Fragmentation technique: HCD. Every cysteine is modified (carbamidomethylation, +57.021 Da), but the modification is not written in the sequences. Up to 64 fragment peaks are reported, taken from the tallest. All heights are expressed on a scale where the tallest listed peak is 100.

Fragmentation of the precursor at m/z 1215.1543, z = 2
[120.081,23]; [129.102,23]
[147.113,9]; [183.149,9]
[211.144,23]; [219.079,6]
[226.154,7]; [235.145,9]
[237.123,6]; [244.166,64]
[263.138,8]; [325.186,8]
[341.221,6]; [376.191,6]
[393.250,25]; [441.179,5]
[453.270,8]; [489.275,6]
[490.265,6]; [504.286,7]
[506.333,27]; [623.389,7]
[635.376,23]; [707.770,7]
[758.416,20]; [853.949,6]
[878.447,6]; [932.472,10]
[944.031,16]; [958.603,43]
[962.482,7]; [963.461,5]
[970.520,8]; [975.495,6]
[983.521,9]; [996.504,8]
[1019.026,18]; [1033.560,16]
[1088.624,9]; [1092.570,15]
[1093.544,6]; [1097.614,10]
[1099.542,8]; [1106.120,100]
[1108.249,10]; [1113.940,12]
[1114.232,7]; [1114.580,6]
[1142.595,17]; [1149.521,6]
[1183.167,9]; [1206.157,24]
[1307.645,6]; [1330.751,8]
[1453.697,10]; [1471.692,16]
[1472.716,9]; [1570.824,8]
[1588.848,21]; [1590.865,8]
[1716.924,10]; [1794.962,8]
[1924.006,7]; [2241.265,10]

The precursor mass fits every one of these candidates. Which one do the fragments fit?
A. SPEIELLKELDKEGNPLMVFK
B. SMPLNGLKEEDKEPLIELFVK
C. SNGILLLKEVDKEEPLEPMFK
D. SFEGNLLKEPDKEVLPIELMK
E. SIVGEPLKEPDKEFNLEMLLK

B, namely SMPLNGLKEEDKEPLIELFVK. The matched b and y ions number 3 for A, 19 for B, 1 for C, 1 for D and 1 for E.

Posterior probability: 99%
Peak assignments: 120.081 is F immonium, 129.102 is y1-H2O, 147.113 is y1, 183.149 is int PL-CO, 211.144 is int PL, 219.079 is b2, 325.186 is int PLN, 393.250 is y3, 453.270 is int EPLI, 489.275 is int ELFV, 506.333 is y4, 623.389 is int PLNGLK, 635.376 is y5, 944.031 is y16^2+, 958.603 is y8, 962.482 is b17^2+, 970.520 is b9, 1019.026 is b18^2+, 1092.570 is b19^2+, 1097.614 is y19-NH3^2+, 1099.542 is b10, 1106.120 is y19^2+, 1206.157 is precursor-H2O^2+, 1330.751 is y11, 1453.697 is b13-H2O, 1471.692 is b13, 1570.824 is y13-H2O, 1588.848 is y13, 1716.924 is y14, 1794.962 is b16, 1924.006 is b17